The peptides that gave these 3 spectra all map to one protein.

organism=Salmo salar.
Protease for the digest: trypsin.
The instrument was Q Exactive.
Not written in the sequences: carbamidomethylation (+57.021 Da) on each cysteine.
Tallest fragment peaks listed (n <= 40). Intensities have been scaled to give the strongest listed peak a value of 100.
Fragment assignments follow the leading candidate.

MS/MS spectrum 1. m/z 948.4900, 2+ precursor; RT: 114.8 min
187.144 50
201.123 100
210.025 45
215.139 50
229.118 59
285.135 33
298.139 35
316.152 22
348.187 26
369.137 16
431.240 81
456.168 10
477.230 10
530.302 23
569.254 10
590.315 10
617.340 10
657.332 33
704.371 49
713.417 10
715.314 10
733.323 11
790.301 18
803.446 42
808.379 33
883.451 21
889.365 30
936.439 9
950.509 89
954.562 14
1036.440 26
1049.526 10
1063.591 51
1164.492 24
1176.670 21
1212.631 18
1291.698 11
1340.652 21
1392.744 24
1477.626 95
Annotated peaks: 431.240 -> y3+ +HFK; 530.302 -> y4+ +V; 617.340 -> y5+ +S; 704.371 -> y6+ +S; 803.446 -> y7+ +V; 950.509 -> y8+ +F; 1063.591 -> y9+ +L; 1176.670 -> y10+ +L; 1291.698 -> y11+ +D; 1392.744 -> y12+ +T; 229.118 -> b2+ +DL; 316.152 -> b3+ +S; 298.139 -> b3-H2O+; 201.123 -> a2+; 285.135 -> HF internal
Peptide: DLSSTTDLLFVSSVHFK (almost certain)

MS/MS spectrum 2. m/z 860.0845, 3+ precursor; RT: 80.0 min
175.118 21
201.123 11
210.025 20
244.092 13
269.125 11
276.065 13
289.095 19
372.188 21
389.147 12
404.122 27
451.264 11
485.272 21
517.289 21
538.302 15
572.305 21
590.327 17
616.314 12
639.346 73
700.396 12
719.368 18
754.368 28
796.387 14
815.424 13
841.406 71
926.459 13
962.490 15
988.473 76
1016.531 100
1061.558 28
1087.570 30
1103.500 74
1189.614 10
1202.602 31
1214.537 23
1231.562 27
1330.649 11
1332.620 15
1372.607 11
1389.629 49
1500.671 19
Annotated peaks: 175.118 -> y1+ +R; 451.264 -> y3+ +YI; 538.302 -> y4+ +S; 639.346 -> y5+ +T; 754.368 -> y6+ +D; 841.406 -> y7+ +S; 988.473 -> y8+ +F; 1103.500 -> y9+ +D; 1231.562 -> y10+ +Q; 1332.620 -> y11+ +T; 1389.629 -> y12+ +G; 372.188 -> b4+; 485.272 -> b5+ +L; 572.305 -> b6+ +S; 700.396 -> b7+ +K; 815.424 -> b8+ +D; 962.490 -> b9+ +F; 1061.558 -> b10+ +V; 1189.614 -> b11+ +Q; 1214.537 -> y10-NH3+; 1372.607 -> y12-NH3+; 1500.671 -> y13-NH3+; 1330.649 -> b13-NH3+; 201.123 -> LS internal; 244.092 -> QD internal
Peptide: KGADLSKDFVQGTQDFSDTSYIR (almost certain)

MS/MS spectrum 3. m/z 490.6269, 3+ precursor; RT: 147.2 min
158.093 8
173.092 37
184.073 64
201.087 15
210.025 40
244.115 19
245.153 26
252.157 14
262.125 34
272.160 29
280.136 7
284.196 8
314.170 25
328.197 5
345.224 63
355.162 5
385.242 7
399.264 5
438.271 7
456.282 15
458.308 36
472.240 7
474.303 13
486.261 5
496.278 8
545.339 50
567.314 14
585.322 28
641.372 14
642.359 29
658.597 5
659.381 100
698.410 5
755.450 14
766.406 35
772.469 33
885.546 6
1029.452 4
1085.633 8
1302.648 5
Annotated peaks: 345.224 -> y3+ +GLR; 458.308 -> y4+ +L; 545.339 -> y5+ +S; 659.381 -> y6+ +N; 772.469 -> y7+ +L; 885.546 -> y8+ +L; 1085.633 -> y10+ +AE; 173.092 -> b2+ +TA; 272.160 -> b3+ +V; 385.242 -> b4+ +L; 456.282 -> b5+ +A; 585.322 -> b6+ +E; 698.410 -> b7+ +L; 158.093 -> y1-NH3+; 328.197 -> y3-NH3+; 641.372 -> y6-H2O+; 642.359 -> y6-NH3+; 755.450 -> y7-NH3+; 438.271 -> b5-H2O+; 567.314 -> b6-H2O+; 201.087 -> AE internal; 284.196 -> AVL internal; 314.170 -> LAE internal
Peptide: TAVLAELLNSLGLR (almost certain)

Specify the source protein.
Angiotensinogen (ANGT, B5X4A7).

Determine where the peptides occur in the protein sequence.
TAVLAELLNSLGLR (82-95), KGADLSKDFVQGTQDFSDTSYIR (187-209), DLSSTTDLLFVSSVHFK (241-257).

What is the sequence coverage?
54 of 459 residues; coverage 12%.